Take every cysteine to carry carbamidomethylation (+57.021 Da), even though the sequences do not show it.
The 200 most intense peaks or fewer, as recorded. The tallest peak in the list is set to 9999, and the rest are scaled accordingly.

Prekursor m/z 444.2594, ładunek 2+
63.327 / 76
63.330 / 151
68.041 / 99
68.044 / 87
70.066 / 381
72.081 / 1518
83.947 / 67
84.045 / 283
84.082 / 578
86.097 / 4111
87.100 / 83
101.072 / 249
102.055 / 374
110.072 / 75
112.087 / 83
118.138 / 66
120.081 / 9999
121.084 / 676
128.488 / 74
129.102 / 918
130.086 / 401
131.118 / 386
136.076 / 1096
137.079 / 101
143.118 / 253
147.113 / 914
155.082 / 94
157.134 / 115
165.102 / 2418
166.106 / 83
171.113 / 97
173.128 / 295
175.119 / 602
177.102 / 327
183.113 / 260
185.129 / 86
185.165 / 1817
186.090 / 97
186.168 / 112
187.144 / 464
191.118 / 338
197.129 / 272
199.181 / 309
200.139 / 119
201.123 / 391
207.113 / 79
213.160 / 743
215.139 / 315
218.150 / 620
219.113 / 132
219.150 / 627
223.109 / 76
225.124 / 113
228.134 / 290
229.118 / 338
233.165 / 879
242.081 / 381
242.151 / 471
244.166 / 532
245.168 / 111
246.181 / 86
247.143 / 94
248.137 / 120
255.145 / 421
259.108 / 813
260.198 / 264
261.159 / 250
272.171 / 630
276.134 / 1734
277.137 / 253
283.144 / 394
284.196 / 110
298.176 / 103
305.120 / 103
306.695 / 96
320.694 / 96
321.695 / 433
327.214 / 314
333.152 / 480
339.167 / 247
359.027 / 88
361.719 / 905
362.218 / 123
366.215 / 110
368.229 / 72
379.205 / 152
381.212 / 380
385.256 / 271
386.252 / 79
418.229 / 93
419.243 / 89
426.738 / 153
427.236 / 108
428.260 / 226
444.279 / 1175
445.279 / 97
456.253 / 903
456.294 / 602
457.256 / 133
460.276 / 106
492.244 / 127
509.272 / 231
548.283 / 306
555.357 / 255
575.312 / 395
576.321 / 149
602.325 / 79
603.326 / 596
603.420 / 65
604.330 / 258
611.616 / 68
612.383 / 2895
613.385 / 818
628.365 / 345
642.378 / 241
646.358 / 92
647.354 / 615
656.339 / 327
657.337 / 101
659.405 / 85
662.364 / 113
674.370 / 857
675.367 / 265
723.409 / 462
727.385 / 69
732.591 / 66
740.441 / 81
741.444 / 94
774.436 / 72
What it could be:
  FQGVALPR (99%)
Error: +2.0 ppm | Matched intensity: 48% | Bond coverage: 7 of 7 | Source protein: TGS domain-containing protein (PSYICH_LOCUS10698, A0A9P0GHM6) | Species: Psylliodes chrysocephalus | Measured neutral mass: 886.504 Da
Fragment ions: 120.081 -> immonium F | 86.097 -> immonium L/I | 612.383 -> y6 | 276.134 -> b2 | 72.081 -> immonium V | 613.385 -> y6 13C | 259.108 -> b2-NH3 | 121.084 -> immonium F 13C | 272.171 -> y2 | 175.119 -> y1 | 456.294 -> y4 | 333.152 -> b3 | 723.409 -> y7-NH3 | 255.145 -> y2-NH3 | 70.066 -> immonium P | 228.134 -> internal GVA | 84.045 -> immonium Q-NH3 | 385.256 -> y3 | 555.357 -> y5 | 277.137 -> b2 13C | 143.118 -> internal VA-CO | 101.072 -> immonium Q | 248.137 -> a2 | 157.134 -> internal AL-CO | 284.196 -> internal VAL | 171.113 -> internal VA | 306.695 -> y6²⁺ | 185.129 -> internal AL | 87.100 -> immonium L/I 13C | 112.087 -> immonium R-NH3 | 740.441 -> y7 | 368.229 -> y3-NH3
Apparently also in the isolation window: RVAEFAFQYAK, charge 3, m/z 443.90; its peaks: 147.113 -> y1 | 218.150 -> y2 | 327.214 -> b3 | 381.212 -> y3 | 456.253 -> b4 | 509.272 -> y4 | 603.326 -> b5 | 656.339 -> y5

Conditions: Origin (species): Psylliodes chrysocephalus. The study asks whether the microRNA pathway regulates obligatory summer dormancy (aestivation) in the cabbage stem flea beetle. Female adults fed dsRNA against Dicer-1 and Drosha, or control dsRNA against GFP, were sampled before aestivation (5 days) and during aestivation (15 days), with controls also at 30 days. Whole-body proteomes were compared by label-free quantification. Conditions of this sample: material: whole body, adult females (pool of 4). Enzymatic digestion was performed using trypsin. MS/MS on Q Exactive, fragmentation by HCD.